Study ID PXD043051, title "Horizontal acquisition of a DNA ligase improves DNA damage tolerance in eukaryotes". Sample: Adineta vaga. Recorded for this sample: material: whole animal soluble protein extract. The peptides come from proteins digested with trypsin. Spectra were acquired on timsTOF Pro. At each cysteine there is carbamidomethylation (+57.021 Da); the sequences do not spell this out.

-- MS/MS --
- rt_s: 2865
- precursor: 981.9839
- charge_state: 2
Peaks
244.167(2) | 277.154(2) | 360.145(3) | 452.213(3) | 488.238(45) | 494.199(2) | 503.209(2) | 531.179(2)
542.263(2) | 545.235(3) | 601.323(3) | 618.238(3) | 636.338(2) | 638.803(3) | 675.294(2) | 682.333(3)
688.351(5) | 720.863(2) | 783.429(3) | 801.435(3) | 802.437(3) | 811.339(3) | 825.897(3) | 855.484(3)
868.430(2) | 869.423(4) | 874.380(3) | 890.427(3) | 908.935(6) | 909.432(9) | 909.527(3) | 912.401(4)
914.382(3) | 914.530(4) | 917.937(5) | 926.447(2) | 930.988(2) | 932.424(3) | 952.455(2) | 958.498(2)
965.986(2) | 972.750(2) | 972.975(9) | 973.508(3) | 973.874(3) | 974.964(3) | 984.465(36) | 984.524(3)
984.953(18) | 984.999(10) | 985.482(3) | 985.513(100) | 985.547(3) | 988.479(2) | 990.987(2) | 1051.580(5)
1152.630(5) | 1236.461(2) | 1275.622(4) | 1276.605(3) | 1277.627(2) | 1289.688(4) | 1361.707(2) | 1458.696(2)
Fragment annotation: 488.238 [y4], 601.323 [y5], 688.351 [y6], 801.435 [y7], 914.530 [y8], 1051.580 [y9], 1152.630 [y10], 1289.688 [y11], 868.430 [y15^2+], 811.339 [b7], 912.401 [b8], 1275.622 [b11], 908.935 [b16^2+], 783.429 [y7-H2O], 636.338 [y11-H2O^2+], 1458.696 [b13-NH3], 972.975 [precursor-H2O^2+], 909.432 [b16^2+ M+1]
Likeliest peptide: INMEDAHTHILSLPEDK - 0.99
Error: +0.8 ppm | Share of listed intensity explained: 30% | Bond coverage: 10 of 16 | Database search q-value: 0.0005 | Precursor neutral mass: 1961.953 Da | Order not shown by the fragments: I1-N2, M3-A6, P14-D16